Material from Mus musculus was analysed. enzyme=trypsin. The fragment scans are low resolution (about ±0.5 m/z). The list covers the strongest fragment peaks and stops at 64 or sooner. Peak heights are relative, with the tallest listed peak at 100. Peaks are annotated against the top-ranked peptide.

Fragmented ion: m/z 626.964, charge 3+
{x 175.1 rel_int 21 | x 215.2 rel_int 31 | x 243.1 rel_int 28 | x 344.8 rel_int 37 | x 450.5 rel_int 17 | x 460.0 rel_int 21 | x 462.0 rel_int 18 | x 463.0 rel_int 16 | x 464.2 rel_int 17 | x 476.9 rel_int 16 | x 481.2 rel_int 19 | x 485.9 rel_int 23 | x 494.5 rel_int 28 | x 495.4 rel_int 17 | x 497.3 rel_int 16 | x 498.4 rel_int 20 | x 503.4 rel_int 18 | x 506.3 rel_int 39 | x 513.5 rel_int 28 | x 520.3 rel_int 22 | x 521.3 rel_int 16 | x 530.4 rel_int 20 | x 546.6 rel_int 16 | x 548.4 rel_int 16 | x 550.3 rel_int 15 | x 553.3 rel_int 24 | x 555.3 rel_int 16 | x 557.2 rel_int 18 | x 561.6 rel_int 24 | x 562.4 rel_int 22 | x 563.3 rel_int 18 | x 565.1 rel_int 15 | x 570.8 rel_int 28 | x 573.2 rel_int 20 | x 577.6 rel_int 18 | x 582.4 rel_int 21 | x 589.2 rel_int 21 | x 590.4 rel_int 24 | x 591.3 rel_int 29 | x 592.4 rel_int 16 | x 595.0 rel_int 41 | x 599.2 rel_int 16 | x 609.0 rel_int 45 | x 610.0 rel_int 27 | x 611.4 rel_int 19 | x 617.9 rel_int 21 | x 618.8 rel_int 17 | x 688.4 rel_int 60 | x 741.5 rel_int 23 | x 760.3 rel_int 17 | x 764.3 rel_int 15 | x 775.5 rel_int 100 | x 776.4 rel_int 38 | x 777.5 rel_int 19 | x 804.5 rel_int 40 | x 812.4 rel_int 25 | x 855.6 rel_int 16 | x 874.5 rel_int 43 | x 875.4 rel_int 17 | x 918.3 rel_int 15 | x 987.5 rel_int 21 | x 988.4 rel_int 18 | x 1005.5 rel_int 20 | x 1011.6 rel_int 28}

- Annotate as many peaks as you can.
  y1 = 175.1, y5 = 591.3, y6 = 688.4, y6++ = 344.8, y7 = 775.5, y8 = 874.5, y9++ = 481.2, b5 = 589.2, b7 = 804.5, b8++ = 460.0, b9 = 1005.5, b9++ = 503.4, b9-H2O = 987.5, b9-H2O++ = 494.5, y7 isotope = 776.4

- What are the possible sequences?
  ERESSTNNSVSPSESLR
Confidence: 99%